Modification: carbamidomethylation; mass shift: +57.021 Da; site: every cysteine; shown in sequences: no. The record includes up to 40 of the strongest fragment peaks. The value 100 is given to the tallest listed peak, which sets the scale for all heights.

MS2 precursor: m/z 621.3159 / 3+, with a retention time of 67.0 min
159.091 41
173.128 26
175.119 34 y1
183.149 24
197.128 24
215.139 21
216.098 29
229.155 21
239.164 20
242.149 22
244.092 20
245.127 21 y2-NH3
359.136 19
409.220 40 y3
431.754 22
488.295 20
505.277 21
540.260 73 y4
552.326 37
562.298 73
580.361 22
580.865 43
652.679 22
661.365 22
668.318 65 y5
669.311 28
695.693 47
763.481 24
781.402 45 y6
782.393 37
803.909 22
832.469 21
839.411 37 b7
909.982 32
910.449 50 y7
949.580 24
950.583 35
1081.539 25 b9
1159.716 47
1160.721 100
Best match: TKPFMSFIQ[+0.9840]LQMFSR 0.99
Modified residues: deamidation on Q9
Precursor error: -0.4 ppm
Share of listed intensity explained: 29%
Bond coverage: 7 of 14
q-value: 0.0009
Neutral mass: 1860.926 Da

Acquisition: Sample: Drosophila melanogaster. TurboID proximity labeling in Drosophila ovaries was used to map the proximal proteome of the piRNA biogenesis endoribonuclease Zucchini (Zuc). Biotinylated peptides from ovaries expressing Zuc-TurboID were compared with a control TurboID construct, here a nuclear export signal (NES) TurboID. Sample details: material: ovary; genotype: transgenic Zucchini-TurboID; treatment: bait: Zucchini-TurboID; extract: streptavidin-enriched biotinylated peptides. Digestion was done with trypsin. Instrument: Orbitrap Eclipse (fragmentation by HCD).